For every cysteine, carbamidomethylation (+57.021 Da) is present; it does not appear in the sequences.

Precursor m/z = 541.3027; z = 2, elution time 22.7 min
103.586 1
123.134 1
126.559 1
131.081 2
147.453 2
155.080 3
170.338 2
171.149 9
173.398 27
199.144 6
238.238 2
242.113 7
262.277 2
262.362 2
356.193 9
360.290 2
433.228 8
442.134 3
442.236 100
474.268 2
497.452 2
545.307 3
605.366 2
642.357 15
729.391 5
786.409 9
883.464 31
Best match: VVPGSPAIGER
Confidence: 99%
PTMs: none; Elemental formula: C47H80N14O15; Precursor mass error: -1.8 ppm; Cleavages seen: 6 of 10; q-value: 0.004; Observed mass: 1080.591 Da; Peptide ends: one end was not made by the enzyme; Order not shown by the fragments: I8-R11
Annotation: 155.080 int. PG | 171.149 a2+ | 199.144 b2+ | 242.113 int. PGS | 356.193 y7-H2O++ | 433.228 y9-H2O++ | 442.236 y9++ | 474.268 y4+ | 545.307 y5+ | 642.357 y6+ | 729.391 y7+ | 786.409 y8+ | 883.464 y9+

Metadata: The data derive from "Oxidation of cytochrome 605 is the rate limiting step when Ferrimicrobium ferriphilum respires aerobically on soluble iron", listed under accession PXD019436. Sampled organism(s): Ferrimicrobium acidiphilum DSM 19497. Peptides were generated by digestion with trypsin. Spectra were acquired by HCD fragmentation; the instrument was Orbitrap Fusion.